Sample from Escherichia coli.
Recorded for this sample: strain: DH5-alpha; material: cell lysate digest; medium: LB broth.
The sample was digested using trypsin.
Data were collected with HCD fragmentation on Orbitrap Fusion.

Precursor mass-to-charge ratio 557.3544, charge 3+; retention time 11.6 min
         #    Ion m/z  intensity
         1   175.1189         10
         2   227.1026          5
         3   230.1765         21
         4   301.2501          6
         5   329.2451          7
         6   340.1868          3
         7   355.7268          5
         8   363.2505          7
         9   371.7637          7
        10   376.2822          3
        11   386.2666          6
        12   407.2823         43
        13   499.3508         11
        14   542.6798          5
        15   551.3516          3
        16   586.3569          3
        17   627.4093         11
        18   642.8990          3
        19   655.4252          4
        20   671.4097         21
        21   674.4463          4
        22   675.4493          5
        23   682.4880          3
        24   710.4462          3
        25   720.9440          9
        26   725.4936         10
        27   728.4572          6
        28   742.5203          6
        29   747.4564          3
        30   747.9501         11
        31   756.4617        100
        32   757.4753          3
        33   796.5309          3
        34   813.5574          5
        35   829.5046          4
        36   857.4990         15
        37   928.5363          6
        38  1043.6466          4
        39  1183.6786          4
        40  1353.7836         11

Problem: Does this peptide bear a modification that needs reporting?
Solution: Yes, as follows: a TMT 6/10/11-plex tag on the N-terminus and a TMT 6/10/11-plex tag on K10.

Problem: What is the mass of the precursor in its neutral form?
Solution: It is 1669.041 Da, since (m/z − 1.00728) × 3 gives that value.

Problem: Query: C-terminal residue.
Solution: Arginine, symbol R.

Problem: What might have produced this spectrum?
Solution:
  (tmt)-VGLQTEAPLK(tmt)R | 0.99

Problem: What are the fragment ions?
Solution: 175.1189 = y1; 301.2501 = a1; 329.2451 = b1; 363.2505 = y4-17^2+; 371.7637 = y4^2+; 386.2666 = b2; 407.2823 = y5^2+; 499.3508 = b3; 551.3516 = precursor-18^3+; 586.3569 = y8^2+; 627.4093 = b4; 642.8990 = y9^2+; 671.4097 = y10^2+; 710.4462 = b5-18; 725.4936 = y4-17; 728.4572 = b5; 742.5203 = y4; 796.5309 = y5-17; 813.5574 = y5; 829.5046 = a6; 857.4990 = b6; 928.5363 = b7; 1043.6466 = y7

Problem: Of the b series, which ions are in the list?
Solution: b1, b2, b3, b4, b5, b6 and b7.